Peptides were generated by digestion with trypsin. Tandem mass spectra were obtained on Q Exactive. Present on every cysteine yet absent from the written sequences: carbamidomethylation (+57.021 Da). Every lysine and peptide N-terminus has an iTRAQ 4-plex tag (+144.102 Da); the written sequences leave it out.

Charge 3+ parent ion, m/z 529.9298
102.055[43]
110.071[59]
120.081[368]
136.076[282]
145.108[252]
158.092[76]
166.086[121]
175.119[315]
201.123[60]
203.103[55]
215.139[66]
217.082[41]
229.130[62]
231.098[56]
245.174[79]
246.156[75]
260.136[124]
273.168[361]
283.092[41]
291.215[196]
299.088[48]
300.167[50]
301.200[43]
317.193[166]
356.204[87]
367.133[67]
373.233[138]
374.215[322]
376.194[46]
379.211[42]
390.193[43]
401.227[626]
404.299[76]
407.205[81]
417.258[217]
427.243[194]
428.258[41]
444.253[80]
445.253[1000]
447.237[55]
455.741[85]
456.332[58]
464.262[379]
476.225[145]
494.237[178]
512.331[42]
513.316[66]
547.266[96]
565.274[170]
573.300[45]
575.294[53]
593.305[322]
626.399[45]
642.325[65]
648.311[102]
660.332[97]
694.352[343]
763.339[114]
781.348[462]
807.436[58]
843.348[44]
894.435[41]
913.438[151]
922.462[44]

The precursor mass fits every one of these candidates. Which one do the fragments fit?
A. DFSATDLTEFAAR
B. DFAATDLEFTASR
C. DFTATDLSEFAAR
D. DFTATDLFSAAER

A, i.e. DFSATDLTEFAAR. The b and y ion matches total 14 for A, 3 for B, 7 for C and 3 for D.

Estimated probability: 99%
Peaks accounted for: 175.119 y1, 246.156 y2, 317.193 y3, 464.262 y4, 593.305 y5, 694.352 y6, 807.436 y7, 922.462 y8, 260.136 b1, 407.205 b2, 494.237 b3, 565.274 b4, 781.348 b6, 894.435 b7, 158.092 y1-NH3, 229.130 y2-NH3, 300.167 y3-NH3, 447.237 y4-NH3, 575.294 y5-H2O, 476.225 b3-H2O, 547.266 b4-H2O, 648.311 b5-H2O, 763.339 b6-H2O, 379.211 a2, 203.103 internal TE-CO, 215.139 internal LT, 217.082 internal TD, 231.098 internal TE, 102.055 immonium E, 120.081 immonium F, 145.108 whole tag